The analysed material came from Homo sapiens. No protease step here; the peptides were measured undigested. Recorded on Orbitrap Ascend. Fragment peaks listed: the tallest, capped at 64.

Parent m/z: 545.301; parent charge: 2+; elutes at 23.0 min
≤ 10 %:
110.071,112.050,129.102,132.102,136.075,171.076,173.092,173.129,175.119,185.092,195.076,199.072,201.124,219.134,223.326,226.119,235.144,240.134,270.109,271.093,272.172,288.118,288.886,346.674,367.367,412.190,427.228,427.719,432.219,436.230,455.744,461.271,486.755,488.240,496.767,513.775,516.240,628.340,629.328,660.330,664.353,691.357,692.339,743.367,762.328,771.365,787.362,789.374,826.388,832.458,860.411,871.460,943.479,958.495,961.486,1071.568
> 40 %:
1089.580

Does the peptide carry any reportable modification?
No modification to report.

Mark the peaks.
ion	m/z
b9	958.50
y2	219.13
b7	743.37
b8	871.46
b2-H2O	240.13
y9	961.49
y2-H2O	201.12
b6	629.33
y8	832.46
b8-H2O²⁺	427.23
y9-H2O	943.48
b8-NH3²⁺	427.72
b8²⁺	436.23
y4	461.27
b5	516.24
y1	132.10

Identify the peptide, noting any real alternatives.
KEGSNINKSL [99%]

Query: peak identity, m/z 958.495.
The identity of the m/z 958.495 peak is b9: the first 9 residues (KEGSNINKS), charge 1+.

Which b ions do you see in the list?
b5, b6, b7, b8 and b9.